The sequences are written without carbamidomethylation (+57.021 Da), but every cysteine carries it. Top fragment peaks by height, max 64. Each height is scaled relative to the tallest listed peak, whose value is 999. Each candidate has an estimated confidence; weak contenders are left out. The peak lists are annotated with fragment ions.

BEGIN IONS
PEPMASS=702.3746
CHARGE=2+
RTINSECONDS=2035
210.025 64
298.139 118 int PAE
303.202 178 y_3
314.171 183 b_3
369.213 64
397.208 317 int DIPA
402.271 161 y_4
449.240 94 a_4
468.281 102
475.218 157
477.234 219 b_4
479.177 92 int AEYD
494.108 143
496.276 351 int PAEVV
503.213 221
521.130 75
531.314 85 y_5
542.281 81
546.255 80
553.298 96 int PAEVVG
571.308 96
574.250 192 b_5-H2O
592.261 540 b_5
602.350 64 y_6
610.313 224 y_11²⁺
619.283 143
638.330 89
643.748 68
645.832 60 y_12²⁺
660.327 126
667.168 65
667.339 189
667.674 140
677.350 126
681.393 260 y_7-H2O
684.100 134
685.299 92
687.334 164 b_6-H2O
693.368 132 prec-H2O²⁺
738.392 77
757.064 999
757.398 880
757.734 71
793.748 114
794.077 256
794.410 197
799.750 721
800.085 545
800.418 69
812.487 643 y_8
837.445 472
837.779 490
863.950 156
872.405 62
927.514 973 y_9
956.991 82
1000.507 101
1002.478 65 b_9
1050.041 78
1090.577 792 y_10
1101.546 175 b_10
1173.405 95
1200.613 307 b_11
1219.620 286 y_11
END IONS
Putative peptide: LAEYDIPAEVVGK
Certainty: secure, 99%
Next best: -
Modified residues: none | Calculated mass: 1402.7344 Da | Matched intensity: 47% | Bonds covered: 10 of 12 | Residues the ladder does not order: I6-P7, G12-K13

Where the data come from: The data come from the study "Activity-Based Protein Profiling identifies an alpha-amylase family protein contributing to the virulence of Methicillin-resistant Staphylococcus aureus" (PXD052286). The origin of the sample is Staphylococcus aureus. Sample details: strain: USA300 JE2; material: cells; medium: tryptic soy agar with 100 mM MgCl2; time: 24 h growth; extract: streptavidin enrichment of probe-labelled proteins. Protease for the digest: trypsin. The instrument in this experiment was LTQ Orbitrap; ions were fragmented by CID.